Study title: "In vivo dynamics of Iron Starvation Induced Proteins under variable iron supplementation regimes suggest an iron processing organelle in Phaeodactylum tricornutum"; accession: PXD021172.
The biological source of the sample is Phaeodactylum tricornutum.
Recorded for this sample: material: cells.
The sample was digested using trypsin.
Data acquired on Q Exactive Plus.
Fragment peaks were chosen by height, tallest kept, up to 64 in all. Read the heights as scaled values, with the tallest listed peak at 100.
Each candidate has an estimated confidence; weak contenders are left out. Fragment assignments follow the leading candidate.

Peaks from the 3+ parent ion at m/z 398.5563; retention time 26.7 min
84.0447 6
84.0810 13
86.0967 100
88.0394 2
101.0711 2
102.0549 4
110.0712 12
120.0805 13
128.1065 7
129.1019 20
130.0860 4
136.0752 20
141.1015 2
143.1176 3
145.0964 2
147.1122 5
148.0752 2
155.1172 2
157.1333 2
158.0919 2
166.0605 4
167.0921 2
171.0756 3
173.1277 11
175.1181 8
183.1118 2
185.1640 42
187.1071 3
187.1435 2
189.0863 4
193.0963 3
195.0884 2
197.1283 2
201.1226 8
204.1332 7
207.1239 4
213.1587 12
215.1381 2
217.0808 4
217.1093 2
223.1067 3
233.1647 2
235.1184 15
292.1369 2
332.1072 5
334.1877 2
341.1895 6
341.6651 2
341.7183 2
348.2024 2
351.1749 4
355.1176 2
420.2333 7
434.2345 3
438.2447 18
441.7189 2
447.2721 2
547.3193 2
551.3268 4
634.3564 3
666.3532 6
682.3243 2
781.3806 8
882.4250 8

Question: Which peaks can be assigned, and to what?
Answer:
imm. K-NH3	84.0810
imm. L/I	86.0967
imm. D	88.0394
imm. H	110.0712
y1-H2O	129.1019
y1-NH3	130.0860
y1	147.1122
int. HG-CO	167.0921
int. VT-CO	173.1277
int. VT-H2O	183.1118
a2	185.1640
y2-NH3	187.1071
int. TD-CO	189.0863
int. HG	195.0884
int. VT	201.1226
y2	204.1332
int. PH-CO	207.1239
b2	213.1587
int. TD	217.0808
int. PH	235.1184
int. PHG	292.1369
int. TDD	332.1072
y3	341.1895
int. LPH	348.2024
y4-H2O	420.2333
y4	438.2447
y8++	441.7189
y5	551.3268
y6	666.3532
y7	781.3806
y8	882.4250

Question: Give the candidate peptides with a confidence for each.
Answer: VIVTDDLPHGK
P(correct): 0.99

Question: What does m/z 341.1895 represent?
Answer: The signal at m/z 341.1895 corresponds to y3, namely the last 3 residues (HGK), charge 1+.